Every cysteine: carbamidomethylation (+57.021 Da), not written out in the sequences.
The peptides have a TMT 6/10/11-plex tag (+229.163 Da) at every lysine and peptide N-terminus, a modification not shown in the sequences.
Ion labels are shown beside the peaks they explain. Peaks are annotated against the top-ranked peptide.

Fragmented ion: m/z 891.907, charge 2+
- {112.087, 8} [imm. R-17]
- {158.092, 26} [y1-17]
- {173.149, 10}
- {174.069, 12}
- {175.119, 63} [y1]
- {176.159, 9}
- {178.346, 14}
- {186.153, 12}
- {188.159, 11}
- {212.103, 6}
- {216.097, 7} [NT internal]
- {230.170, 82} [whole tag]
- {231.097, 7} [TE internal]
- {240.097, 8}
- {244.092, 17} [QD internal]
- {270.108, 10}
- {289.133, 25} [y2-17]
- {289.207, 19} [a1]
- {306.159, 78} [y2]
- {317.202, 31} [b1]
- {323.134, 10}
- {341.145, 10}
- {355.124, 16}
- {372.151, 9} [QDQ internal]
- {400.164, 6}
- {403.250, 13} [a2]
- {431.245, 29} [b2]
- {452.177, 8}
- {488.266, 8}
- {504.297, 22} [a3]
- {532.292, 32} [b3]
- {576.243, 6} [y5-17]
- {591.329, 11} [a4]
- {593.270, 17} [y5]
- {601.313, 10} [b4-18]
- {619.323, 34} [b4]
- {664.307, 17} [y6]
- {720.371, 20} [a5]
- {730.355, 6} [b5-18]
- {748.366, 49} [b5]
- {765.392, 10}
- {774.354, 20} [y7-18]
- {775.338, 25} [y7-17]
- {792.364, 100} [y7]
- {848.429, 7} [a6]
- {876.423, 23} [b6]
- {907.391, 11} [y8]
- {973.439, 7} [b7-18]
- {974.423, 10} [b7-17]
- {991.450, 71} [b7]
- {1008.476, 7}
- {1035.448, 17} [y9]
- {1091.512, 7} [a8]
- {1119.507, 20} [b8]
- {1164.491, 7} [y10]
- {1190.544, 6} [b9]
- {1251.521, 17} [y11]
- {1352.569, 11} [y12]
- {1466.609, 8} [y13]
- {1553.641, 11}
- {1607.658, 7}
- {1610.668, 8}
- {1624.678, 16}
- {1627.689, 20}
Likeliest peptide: SNTSEQDQAGTEMR, probability 0.99
PTMs: only the fixed ones
Matched intensity: 81%
Backbone bonds with an ion: 11 of 13

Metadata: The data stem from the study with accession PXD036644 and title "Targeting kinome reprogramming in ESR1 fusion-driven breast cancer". Organisms in this study: Homo sapiens and Mus musculus. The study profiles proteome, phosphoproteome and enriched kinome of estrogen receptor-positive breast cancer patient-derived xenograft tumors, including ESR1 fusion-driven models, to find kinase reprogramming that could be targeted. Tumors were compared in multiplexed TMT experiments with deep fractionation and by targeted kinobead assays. The sample: material: patient-derived xenograft tumor; clinical group: ER-positive breast cancer; fraction: 04. The proteins underwent trypsin digestion. Instrument: LTQ Orbitrap (fragmentation by HCD).